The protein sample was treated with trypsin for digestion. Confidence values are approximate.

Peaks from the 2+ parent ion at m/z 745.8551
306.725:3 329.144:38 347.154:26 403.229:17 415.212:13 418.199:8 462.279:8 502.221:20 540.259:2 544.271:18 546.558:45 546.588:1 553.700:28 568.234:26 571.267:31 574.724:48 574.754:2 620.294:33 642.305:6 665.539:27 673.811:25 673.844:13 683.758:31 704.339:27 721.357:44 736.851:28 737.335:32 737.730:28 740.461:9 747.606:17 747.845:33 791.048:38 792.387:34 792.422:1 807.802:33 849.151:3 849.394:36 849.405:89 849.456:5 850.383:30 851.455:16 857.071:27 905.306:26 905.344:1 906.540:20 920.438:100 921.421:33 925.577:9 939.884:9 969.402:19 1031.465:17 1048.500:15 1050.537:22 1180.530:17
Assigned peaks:
int(AEQ) 329.144
y3 418.199
y4-NH3 502.221
b5 571.267
y5 620.294
b6 642.305
y6 721.357
precursor-H2O(2+) 736.851
precursor-NH3(2+) 737.335
y7 792.387
y8 849.405
y9 920.438
y10-NH3 1031.465
y10 1048.500
Plausible peptides: {"LEAEQAGATTTENR": 0.99}
Mods: none
Calculated mass: 1489.7009 Da
Precursor error: -3.5 ppm
Explained intensity: 39%
Bonds covered: 7 of 13
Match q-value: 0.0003
Species: Plasmodium berghei
Neutral mass: 1489.696 Da